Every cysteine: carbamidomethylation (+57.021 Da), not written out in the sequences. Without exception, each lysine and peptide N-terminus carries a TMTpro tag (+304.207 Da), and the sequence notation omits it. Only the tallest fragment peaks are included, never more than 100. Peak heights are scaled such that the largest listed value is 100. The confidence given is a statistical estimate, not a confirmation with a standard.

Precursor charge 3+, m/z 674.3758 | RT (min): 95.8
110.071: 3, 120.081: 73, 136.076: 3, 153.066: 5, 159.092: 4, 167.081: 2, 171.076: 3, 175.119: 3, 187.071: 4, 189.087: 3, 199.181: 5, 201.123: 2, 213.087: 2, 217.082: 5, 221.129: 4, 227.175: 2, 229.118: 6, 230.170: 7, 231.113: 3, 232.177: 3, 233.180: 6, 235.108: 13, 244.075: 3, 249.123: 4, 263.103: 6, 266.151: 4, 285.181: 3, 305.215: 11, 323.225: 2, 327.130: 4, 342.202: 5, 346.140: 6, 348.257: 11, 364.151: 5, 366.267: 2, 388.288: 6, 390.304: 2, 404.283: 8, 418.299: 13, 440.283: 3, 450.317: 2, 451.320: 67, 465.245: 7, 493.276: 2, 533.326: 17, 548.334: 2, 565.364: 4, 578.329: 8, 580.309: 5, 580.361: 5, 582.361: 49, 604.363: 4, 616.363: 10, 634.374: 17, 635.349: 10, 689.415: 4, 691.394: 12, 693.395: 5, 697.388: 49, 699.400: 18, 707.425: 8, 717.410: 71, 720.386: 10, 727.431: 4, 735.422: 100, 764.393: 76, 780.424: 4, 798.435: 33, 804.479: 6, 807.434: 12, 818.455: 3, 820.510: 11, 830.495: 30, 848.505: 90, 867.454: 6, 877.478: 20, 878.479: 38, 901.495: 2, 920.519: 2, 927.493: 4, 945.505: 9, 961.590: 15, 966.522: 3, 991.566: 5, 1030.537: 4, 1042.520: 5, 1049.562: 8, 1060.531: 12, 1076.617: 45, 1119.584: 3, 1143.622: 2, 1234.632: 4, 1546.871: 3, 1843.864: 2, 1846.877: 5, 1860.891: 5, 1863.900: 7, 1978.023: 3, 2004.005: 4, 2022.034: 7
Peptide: LDTTLIDFTDMK (prob. 99%)
Mods: only the fixed ones; Formula: C78[13C]14H151N15[15N]4O28S; Explained intensity: 66%; Backbone bonds with an ion: 11 of 11; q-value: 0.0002; Order not shown by the fragments: none
Marked peaks: 120.081 is immonium F, 189.087 is int. DT-CO, 199.181 is int. LI-CO, 201.123 is int. ID-CO, 217.082 is int. DT, 221.129 is int. FT-CO, 227.175 is int. LI, 229.118 is int. ID, 231.113 is int. FT-H2O, 235.108 is int. DF-CO, 249.123 is int. FT, 263.103 is int. DF, 305.215 is tag ion, 342.202 is int. LID, 346.140 is int. DFT-H2O, 364.151 is int. DFT, 390.304 is a1, 418.299 is b1, 451.320 is y1, 533.326 is b2, 582.361 is y2, 616.363 is b3-H2O, 634.374 is b3, 697.388 is y3, 707.425 is a4, 717.410 is b4-H2O, 735.422 is b4, 780.424 is y4-H2O, 798.435 is y4, 820.510 is a5, 830.495 is b5-H2O, 848.505 is b5, 927.493 is y5-H2O, 945.505 is y5, 961.590 is b6, 1042.520 is y6-H2O, 1060.531 is y6, 1076.617 is b7

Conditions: Biological source: Rattus norvegicus. Sample conditions: material: hippocampus; time: aged (70 weeks old at start); tmt mix: ethanol gavage and water gavage rats; fraction: 6. Proteins were digested with trypsin. Recorded on Q Exactive HF.